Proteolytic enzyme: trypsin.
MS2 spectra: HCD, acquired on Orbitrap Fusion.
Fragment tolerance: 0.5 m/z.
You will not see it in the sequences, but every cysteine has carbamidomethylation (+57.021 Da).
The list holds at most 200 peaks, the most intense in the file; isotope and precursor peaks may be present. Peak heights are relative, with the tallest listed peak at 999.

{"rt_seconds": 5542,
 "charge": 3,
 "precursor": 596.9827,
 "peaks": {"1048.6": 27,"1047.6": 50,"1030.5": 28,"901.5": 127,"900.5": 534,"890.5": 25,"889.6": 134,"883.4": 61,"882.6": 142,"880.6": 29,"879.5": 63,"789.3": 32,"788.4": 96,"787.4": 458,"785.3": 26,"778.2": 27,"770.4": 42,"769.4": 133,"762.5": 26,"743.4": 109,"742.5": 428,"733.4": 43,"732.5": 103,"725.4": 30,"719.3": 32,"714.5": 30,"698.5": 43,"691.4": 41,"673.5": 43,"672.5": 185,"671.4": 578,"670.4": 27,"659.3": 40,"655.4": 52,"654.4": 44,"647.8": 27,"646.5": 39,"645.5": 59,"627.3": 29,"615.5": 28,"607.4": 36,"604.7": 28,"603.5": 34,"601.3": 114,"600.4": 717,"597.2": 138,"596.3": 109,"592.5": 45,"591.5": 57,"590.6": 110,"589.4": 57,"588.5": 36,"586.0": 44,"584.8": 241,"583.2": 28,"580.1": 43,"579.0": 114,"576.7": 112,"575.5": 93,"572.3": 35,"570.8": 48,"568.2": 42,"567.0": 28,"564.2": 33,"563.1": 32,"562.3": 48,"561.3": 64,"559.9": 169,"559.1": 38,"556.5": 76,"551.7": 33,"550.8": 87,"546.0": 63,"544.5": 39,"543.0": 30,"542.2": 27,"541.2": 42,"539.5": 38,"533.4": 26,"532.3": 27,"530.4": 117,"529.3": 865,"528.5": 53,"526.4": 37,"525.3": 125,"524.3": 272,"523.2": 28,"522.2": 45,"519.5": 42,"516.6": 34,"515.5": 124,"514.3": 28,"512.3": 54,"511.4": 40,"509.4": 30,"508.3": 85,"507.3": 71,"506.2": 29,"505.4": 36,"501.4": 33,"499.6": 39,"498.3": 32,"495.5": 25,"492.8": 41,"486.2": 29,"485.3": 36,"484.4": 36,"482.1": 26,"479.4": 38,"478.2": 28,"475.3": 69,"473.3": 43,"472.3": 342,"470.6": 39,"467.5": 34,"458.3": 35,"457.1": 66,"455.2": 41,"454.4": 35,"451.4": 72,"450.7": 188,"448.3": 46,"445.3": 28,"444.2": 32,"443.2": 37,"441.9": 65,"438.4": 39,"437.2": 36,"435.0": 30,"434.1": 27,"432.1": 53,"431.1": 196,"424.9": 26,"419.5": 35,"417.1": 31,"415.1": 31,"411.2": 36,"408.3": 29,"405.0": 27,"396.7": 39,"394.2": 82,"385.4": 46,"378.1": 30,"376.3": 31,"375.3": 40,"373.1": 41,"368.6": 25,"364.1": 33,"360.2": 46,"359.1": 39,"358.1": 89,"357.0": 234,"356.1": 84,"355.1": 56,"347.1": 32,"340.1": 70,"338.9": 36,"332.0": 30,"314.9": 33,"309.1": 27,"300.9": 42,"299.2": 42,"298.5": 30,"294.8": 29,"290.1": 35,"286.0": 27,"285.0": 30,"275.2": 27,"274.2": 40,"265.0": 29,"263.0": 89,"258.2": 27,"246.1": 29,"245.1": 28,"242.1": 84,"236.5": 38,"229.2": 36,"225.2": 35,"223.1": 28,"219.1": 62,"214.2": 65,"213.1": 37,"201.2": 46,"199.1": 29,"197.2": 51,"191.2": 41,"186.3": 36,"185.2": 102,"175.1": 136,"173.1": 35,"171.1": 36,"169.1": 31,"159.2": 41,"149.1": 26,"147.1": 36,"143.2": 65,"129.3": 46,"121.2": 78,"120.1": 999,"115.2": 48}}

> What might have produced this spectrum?
QLDPAFDLFAAAGPTVR, probability 0.99

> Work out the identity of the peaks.
120.1: imm. F
529.3: y5
600.4: y6
671.4: y7
900.5: b8
787.4: b7
742.5: y8
472.3: y4
524.3: b9^2+
450.7: b8^2+
672.5: y7 isotope
175.1: y1
889.6: y9
769.4: b7-18
901.5: b8 isotope
515.5: b9-18^2+
530.4: y5 isotope
601.3: y6 isotope
743.4: y8 isotope
788.4: b7 isotope
508.3: b5-17
242.1: b2
394.2: b7^2+
1047.6: b9
473.3: y4 isotope
375.3: y3
274.2: y2
509.4: b5-17 isotope
1048.6: b9 isotope
890.5: y9 isotope

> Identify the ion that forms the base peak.
The peak at m/z 120.1 belongs to imm. F, i.e. the immonium ion of phenylalanine.

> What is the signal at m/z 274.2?
m/z 274.2: y2, the last 2 residues (VR), charge 1+.

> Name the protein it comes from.
Putative ubiquinone biosynthesis protein (TK0001_4667, A0A2N9AVB1), residues 424 to 440 (other genes whose proteins hold it: 2).